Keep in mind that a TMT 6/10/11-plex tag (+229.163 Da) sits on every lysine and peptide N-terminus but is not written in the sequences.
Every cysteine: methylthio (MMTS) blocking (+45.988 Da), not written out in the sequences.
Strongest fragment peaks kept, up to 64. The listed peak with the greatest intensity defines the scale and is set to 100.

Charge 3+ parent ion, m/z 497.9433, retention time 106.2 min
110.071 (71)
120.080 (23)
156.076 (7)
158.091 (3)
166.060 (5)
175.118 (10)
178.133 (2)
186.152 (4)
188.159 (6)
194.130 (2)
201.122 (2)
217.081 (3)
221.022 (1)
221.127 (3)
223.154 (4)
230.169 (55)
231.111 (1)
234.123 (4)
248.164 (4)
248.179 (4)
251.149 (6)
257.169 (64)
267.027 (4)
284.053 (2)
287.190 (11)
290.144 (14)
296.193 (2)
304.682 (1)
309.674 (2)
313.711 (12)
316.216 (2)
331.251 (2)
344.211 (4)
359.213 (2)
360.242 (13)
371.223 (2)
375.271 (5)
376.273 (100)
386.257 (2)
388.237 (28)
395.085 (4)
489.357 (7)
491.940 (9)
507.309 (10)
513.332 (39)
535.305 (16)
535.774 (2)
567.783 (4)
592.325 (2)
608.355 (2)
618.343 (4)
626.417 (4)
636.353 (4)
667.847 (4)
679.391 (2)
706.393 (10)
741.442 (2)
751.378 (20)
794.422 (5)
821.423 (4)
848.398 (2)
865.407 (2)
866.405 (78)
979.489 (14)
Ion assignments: Imm-H 110.071 | Imm-F 120.080 | int. TD 217.081 | int. LH-CO 223.154 | intact tag 230.169 | int. LH 251.149 | y2++ 257.169 | b1 287.190 | y3++ 313.711 | a2 360.242 | y4++ 371.223 | y1 376.273 | b2 388.237 | precursor-H2O+++ 491.940 | a3 507.309 | y2 513.332 | b3 535.305 | a4 608.355 | b4-H2O 618.343 | y3 626.417 | b4 636.353 | y4 741.442 | b5 751.378 | b6-H2O 848.398 | b6 866.405 | b7 979.489
Candidates, best first:
#1 GTFTDDLHK - very strong, 99%
Modified residues: only the fixed ones | Cleavages seen: 8 of 8 | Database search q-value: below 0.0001

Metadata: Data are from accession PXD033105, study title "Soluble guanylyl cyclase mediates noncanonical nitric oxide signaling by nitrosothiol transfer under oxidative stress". Species listed for the study: Mus musculus and Rattus norvegicus. The proteins underwent trypsin digestion. Measurements were performed with Q Exactive HF as the instrument.